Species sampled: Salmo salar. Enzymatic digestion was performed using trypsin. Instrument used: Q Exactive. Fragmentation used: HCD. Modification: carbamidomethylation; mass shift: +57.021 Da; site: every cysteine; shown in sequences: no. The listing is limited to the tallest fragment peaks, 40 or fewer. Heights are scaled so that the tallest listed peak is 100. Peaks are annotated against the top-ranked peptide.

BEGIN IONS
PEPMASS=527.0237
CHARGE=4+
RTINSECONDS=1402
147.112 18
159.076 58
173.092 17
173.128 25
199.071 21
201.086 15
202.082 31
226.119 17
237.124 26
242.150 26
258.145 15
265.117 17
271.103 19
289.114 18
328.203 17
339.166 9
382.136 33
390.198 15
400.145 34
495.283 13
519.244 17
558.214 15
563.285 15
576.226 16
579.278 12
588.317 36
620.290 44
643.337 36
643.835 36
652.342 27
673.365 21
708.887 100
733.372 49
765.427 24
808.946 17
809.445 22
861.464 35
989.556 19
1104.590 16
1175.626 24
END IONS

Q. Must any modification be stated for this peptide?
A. No modifications to list.

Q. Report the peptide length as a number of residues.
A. 19 residues.

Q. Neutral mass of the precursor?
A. Applying (m/z − 1.00728) × 4 yields 2104.066 Da.

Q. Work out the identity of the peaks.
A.
- y12++, 708.887
- b2, 159.076
- y6, 733.372
- y5, 620.290
- y10++, 588.317
- y11-NH3++, 643.835
- y11-H2O++, 643.337
- y7, 861.464
- internal-SN, 202.082
- y11++, 652.342
- internal-LQ, 242.150
- y13++, 765.427
- y10, 1175.626
- y14++ M+1, 809.445
- internal-SNS-H2O, 271.103
- y8, 989.556
- y1, 147.112
- internal-SNS, 289.114
- internal-AE-CO, 173.092
- y14++, 808.946
- y4, 519.244
- y9, 1104.590
- b6, 576.226
- y3, 390.198
- y2-H2O, 258.145
- internal-AE, 201.086
- b6-H2O, 558.214
- y8++, 495.283

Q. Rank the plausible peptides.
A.
* SAESNSILQADKKLTENEK [99%]

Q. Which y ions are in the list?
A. y1, y3, y4, y5, y6, y7, y8, y9, y10, y11, y12, y13 and y14.

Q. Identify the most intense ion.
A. m/z 708.887, ion y12++, the last 12 residues (LQADKKLTENEK), charge 2+.

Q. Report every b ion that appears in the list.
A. b2 and b6.